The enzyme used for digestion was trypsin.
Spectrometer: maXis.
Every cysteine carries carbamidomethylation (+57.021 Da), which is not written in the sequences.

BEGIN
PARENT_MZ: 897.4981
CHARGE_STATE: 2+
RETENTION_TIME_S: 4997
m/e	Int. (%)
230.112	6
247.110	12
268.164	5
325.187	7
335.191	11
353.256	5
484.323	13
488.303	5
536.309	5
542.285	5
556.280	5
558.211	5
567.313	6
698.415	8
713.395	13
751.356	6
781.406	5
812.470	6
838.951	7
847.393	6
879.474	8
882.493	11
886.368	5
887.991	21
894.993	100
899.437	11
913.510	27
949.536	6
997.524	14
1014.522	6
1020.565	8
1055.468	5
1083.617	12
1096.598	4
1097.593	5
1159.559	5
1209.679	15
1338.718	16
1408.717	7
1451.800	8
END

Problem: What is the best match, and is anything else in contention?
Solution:
- QTLLELVDYIATVSTK [confident]

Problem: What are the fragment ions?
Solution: 335.19 y3 | 882.49 y8 | 997.52 y9 | 1096.60 y10 | 1209.68 y11 | 1338.72 y12 | 1451.80 y13 | 230.11 b2 | 698.42 b6 | 325.19 b3-18 | 567.31 b5-18 | 1097.59 y10 M+1
Apparently also in the isolation window: LEGDSATIQVYEETAGLTVNDPVLR, 3+, precursor 897.46. Ions: 484.32 y4 | 713.40 y6 | 812.47 y7 | 913.51 y8 | 1083.62 y10